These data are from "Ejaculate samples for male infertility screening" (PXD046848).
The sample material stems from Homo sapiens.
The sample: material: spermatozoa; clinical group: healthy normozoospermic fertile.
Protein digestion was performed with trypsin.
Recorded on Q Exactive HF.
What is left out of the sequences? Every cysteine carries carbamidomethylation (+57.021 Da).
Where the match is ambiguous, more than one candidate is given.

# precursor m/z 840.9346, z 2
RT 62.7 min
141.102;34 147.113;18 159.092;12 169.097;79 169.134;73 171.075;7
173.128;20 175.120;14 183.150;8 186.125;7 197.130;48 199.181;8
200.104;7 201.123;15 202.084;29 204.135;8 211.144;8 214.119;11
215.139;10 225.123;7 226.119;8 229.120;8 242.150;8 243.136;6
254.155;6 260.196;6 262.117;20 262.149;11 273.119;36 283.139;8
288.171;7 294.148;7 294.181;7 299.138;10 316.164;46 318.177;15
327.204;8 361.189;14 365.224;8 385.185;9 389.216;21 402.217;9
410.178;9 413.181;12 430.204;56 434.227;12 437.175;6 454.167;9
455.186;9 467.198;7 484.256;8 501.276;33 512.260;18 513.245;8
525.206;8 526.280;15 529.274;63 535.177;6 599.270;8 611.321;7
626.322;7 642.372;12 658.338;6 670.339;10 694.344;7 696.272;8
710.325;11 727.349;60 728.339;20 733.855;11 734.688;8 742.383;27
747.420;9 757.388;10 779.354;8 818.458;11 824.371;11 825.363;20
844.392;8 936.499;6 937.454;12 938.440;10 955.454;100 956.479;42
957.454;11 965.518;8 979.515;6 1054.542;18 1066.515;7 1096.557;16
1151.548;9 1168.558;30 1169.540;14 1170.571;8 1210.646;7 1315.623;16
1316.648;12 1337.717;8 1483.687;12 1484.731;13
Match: SNAAGALMFATVITEGK, probable, 90%
Error: -0.4 ppm
Explained intensity: 10%
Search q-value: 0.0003
Protein: Radial spoke head 14 homolog (RSPH14, Q9UHP6)
Taxon: Homo sapiens
Observed mass: 1679.855 Da
Peak assignments: 147.113 [y1] | 204.135 [y2] | 434.227 [y4] | 747.420 [y7] | 818.458 [y8] | 965.518 [y9] | 1096.557 [y10] | 1337.717 [y13] | 202.084 [b2] | 273.119 [b3] | 186.125 [y2-18] | 455.186 [b6-17]